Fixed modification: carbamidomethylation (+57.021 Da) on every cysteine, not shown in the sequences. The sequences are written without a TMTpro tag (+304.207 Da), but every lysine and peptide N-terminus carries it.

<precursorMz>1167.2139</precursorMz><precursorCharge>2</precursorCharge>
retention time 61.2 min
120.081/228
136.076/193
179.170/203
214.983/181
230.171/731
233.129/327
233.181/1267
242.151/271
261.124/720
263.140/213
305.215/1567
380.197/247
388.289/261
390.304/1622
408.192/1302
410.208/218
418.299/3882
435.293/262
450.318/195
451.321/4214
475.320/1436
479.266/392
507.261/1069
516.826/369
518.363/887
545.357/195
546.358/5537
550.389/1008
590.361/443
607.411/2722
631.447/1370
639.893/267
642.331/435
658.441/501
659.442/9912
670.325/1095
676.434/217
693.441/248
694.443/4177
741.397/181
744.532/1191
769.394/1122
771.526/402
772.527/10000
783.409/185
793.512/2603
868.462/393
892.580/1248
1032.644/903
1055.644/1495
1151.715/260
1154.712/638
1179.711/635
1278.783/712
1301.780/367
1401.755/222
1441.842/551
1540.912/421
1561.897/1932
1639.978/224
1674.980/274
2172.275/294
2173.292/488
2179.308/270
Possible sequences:
* IGALLPYFVYVVSGVK (prob. 0.99)
Intensity explained: 89%
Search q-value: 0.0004
Protein's organism: Homo sapiens
Stretches of unproven order: P6-Y7
Explained peaks: 120.081 [Imm-F], 136.076 [Imm-Y], 233.129 [internal PY-CO], 242.151 [internal GAL], 261.124 [internal PY], 263.140 [internal VY], 305.215 [cleaved tag], 390.304 [a1+], 408.192 [internal PYF], 410.208 [internal YFV], 418.299 [b1+], 451.321 [y1+], 475.320 [b2+], 507.261 [internal PYFV], 518.363 [a3+], 546.358 [b3+], 550.389 [y2+], 607.411 [y3+], 631.447 [a4+], 659.442 [b4+], 670.325 [internal PYFVY], 676.434 [y4-H2O+], 694.443 [y4+], 744.532 [a5+], 769.394 [internal PYFVYV], 772.527 [b5+], 793.512 [y5+], 892.580 [y6+], 1032.644 [b7+], 1055.644 [y7+], 1151.715 [a8+], 1154.712 [y8+], 1179.711 [b8+], 1278.783 [b9+], 1301.780 [y9+], 1441.842 [b10+], 1540.912 [b11+], 1561.897 [y11+], 1639.978 [b12+], 1674.980 [y12+]

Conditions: Organism of origin: Homo sapiens. Recorded for this sample: material: cells; health: childhood B cell precursor acute lymphoblastic leukemia; extract: soluble protein after heat treatment; fraction: 56. Proteins were cut into peptides with trypsin. MS/MS on Q Exactive HF, fragmentation by HCD.